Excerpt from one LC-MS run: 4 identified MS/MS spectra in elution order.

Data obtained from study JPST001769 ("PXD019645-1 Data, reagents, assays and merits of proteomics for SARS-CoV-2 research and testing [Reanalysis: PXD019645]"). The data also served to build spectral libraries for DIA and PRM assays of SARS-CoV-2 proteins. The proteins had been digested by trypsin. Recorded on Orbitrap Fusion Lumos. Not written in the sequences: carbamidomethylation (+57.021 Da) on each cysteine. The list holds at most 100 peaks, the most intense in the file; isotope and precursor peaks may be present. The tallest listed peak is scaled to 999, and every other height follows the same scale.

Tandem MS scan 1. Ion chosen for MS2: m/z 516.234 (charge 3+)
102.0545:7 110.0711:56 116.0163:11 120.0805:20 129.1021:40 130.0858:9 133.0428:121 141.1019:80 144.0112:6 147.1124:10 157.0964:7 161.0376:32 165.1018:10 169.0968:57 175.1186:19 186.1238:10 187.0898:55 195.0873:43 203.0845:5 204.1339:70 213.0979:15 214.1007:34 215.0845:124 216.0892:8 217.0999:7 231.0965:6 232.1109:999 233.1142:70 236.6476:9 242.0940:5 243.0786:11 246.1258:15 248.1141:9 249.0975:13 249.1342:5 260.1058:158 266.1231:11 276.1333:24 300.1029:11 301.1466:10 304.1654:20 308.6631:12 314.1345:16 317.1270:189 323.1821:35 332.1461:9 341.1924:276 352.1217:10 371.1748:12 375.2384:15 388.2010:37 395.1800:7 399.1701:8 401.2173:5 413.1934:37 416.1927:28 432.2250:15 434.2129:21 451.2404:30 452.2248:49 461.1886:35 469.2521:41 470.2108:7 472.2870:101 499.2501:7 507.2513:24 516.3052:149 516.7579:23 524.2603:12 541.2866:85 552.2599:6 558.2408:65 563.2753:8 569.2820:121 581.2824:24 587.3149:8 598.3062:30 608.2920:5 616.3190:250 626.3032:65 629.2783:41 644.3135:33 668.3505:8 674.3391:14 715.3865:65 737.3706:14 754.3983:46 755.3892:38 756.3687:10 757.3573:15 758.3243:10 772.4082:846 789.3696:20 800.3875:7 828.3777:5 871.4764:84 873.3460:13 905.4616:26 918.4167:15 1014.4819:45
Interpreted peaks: 175.1186 (y1 +R), 375.2384 (y3 +LS), 472.2870 (y4 +P), 236.6476 (y4++), 587.3149 (y5 +D), 674.3391 (y6 +S), 789.3696 (y7 +D), 918.4167 (y8 +E), 195.0873 (b2 +HG), 332.1461 (b3 +H), 461.1886 (b4 +E), 231.0965 (b4++), 558.2408 (b5 +P), 629.2783 (b6 +A), 758.3243 (b7 +E), 873.3460 (b8 +D), 314.1345 (b3-H2O), 102.0545 (imm. E), 110.0711 (imm. H)
ID: HGHEPAEDSDPLSR (90%)
PTMs: none | Elemental formula: C63H95N21O25 | Theoretical neutral mass: 1545.6808 Da | Backbone bonds with an ion: 11 of 13 | Measured neutral mass: 1545.680 Da | Residues whose order the peaks leave open: H1-G2, L12-S13

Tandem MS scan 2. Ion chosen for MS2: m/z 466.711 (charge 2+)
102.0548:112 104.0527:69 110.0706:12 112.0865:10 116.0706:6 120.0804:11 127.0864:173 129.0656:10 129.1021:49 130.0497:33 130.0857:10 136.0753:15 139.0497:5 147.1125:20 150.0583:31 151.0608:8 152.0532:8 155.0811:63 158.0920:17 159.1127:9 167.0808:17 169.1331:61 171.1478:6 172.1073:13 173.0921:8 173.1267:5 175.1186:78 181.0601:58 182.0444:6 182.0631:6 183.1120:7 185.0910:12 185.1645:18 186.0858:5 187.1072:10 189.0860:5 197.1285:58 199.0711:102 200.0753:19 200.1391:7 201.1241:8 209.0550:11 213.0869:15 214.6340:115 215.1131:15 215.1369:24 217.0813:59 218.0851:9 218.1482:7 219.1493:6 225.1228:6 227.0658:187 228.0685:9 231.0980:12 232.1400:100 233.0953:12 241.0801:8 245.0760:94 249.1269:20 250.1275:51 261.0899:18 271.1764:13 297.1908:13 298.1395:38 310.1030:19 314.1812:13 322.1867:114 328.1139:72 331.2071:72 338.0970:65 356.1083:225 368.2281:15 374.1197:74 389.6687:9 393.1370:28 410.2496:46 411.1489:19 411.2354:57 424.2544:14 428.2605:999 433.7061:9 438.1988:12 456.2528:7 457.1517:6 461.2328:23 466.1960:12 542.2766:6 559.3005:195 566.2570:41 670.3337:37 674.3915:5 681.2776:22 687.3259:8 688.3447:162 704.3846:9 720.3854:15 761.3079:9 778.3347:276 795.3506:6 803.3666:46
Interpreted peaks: 175.1186 (y1 +R), 232.1400 (y2 +G), 331.2071 (y3 +V), 428.2605 (y4 +P), 214.6340 (y4++), 559.3005 (y5 +M), 688.3447 (y6 +E), 803.3666 (y7 +D), 245.0760 (b2 +ED), 374.1197 (b3 +E), 158.0920 (y1-NH3), 215.1131 (y2-NH3), 314.1812 (y3-NH3), 410.2496 (y4-H2O), 411.2354 (y4-NH3), 542.2766 (y5-NH3), 670.3337 (y6-H2O), 227.0658 (b2-H2O), 356.1083 (b3-H2O), 102.0548 (a1), 217.0813 (a2), 169.1331 (int PV-CO), 197.1285 (int PV), 233.0953 (int EM-CO), 261.0899 (int EM), 104.0527 (imm. M), 112.0865 (imm. R-NH3), 215.1369 (y4++ 13C), 218.0851 (a2 13C), 228.0685 (b2-H2O 13C)
ID: EDEMPVGR (99%)
PTMs: none | Elemental formula: C37H61N11O15S | Theoretical neutral mass: 931.4069 Da | Backbone bonds with an ion: 7 of 7 | Measured neutral mass: 931.407 Da | Residues whose order the peaks leave open: none

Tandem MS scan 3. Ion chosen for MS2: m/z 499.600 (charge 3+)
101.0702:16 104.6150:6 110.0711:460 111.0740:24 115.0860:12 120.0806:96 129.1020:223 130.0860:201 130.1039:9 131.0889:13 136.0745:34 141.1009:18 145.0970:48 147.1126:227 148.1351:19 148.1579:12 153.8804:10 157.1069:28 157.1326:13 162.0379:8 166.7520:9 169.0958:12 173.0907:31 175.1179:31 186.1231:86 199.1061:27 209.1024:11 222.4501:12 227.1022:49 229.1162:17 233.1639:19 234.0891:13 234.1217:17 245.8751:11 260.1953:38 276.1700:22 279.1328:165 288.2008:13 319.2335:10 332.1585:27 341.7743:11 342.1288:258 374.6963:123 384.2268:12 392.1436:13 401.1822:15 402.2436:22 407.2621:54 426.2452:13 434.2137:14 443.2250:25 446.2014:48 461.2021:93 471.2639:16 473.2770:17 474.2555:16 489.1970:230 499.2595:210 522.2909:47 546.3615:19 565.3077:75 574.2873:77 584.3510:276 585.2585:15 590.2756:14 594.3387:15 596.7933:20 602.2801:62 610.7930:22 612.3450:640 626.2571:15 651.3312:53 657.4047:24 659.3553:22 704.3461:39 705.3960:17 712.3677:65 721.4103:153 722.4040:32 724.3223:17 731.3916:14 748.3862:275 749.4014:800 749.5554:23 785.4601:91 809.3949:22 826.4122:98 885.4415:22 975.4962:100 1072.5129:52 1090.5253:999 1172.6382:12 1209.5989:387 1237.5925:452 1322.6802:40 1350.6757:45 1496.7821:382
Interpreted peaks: 147.1126 (y1 +K), 260.1953 (y2 +I), 407.2621 (y3 +F), 522.2909 (y4 +D), 651.3312 (y5 +E), 748.3862 (y6 +P), 374.6963 (y6++), 885.4415 (y7 +H), 443.2250 (y7++), 612.3450 (b6), 749.4014 (b7 +H), 975.4962 (b9 +PE), 1090.5253 (b10 +D), 1237.5925 (b11 +F), 1350.6757 (b12 +I), 129.1020 (y1-H2O), 130.0860 (y1-NH3), 1322.6802 (y12-H2O), 594.3387 (b6-H2O), 731.3916 (b7-H2O), 1072.5129 (b10-H2O), 584.3510 (a6), 721.4103 (a7), 1209.5989 (a11), 1496.7821 (precursor), 199.1061 (int PT), 227.1022 (int PE), 342.1288 (int PED), 392.1436 (int EDF), 489.1970 (int PEDF), 602.2801 (int PEDFI), 110.0711 (imm. H), 120.0806 (imm. F), 111.0740 (imm. H 13C), 130.1039 (y1-H2O 13C), 131.0889 (y1-NH3 13C)
ID: RPTSGLHPEDFIK (99%)
PTMs: none | Elemental formula: C67H105N19O20 | Theoretical neutral mass: 1495.7783 Da | Backbone bonds with an ion: 7 of 12 | Measured neutral mass: 1495.778 Da | Residues whose order the peaks leave open: R1-L6

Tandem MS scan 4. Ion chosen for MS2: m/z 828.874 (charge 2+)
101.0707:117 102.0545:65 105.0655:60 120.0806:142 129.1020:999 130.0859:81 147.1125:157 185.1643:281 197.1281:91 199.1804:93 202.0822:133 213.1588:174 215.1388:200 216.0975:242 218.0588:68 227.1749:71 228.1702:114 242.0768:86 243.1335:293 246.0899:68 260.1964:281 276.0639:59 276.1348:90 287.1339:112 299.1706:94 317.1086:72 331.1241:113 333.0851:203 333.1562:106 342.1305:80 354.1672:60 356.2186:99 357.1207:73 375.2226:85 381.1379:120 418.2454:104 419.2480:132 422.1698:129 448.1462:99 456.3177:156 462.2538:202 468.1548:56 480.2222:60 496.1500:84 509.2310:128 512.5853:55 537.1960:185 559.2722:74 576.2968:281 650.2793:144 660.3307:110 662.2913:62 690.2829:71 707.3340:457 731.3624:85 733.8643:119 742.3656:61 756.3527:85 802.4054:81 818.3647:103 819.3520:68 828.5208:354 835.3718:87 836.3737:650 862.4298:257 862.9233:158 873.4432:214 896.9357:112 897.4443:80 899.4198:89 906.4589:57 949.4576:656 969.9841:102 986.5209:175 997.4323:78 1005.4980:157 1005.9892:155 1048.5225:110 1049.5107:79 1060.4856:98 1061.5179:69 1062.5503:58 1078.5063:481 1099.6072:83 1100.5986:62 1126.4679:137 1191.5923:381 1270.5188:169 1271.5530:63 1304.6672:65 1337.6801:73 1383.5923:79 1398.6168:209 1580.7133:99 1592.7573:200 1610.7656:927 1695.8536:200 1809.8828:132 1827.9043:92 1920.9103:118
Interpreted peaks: 147.1125 (y1 +K), 422.1698 (y3 +CD), 537.1960 (y4 +D), 650.2793 (y5 +L), 1048.5225 (y8 +VLW), 218.0588 (b2 +GC), 333.0851 (b3 +D), 496.1500 (b4 +Y), 129.1020 (y1-H2O), 130.0859 (y1-NH3), 690.2829 (b6-H2O), 468.1548 (a4)
ID: GCDYIVLWLDCDK (99%)
PTMs: only the fixed ones | Elemental formula: C73H109N17O23S2 | Theoretical neutral mass: 1655.7324 Da | Backbone bonds with an ion: 8 of 12 | Measured neutral mass: 1655.733 Da | Residues whose order the peaks leave open: G1-C2, V6-W8, C11-D12